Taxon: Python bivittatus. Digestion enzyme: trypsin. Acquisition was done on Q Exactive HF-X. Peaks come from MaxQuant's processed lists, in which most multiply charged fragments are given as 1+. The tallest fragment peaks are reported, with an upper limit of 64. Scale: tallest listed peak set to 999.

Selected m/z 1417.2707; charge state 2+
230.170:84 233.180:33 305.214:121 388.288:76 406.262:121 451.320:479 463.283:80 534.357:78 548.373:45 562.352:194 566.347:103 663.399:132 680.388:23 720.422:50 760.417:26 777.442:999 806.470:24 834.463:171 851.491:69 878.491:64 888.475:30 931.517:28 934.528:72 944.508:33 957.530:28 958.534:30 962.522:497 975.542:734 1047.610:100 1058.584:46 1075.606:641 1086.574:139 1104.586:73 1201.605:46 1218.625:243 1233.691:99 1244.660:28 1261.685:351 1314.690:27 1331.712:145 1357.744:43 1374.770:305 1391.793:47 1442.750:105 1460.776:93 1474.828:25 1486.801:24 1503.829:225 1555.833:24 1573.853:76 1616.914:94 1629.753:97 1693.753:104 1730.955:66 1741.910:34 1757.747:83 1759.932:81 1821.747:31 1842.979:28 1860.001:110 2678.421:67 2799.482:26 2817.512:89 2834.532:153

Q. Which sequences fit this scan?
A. (+304.21)-TGVTGNQIWLQINEPTPNDK(+304.21) (prob. 99%)

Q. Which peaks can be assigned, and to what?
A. 305.214 cleaved tag, 406.262 b1+, 451.320 y1+, 463.283 b2+, 534.357 a3+, 562.352 b3+, 566.347 y2+, 663.399 b4+, 680.388 y3+, 720.422 b5+, 760.417 y4-NH3+, 777.442 y4+, 806.470 a6+, 834.463 b6+, 878.491 y5+, 934.528 a7+, 944.508 b7-H2O+, 957.530 y6-H2O+, 958.534 y6-H2O+ 13C, 962.522 b7+, 975.542 y6+, 1047.610 a8+, 1058.584 b8-NH3+, 1075.606 b8+, 1086.574 y7-H2O+, 1104.586 y7+, 1201.605 y8-NH3+, 1218.625 y8+, 1233.691 a9+, 1244.660 b9-NH3+, 1261.685 b9+, 1314.690 y9-NH3+, 1331.712 y9+, 1357.744 b10-NH3+, 1374.770 b10+, 1442.750 y10-NH3+, 1555.833 y11-NH3+, 1741.910 y12-NH3+

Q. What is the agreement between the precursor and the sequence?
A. Theory gives m/z 1417.2706; the error is then +0.1 ppm.

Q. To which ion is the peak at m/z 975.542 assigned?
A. Peak at m/z 975.542, assigned y6+: the last 6 residues (PTPNDK), charge 1+.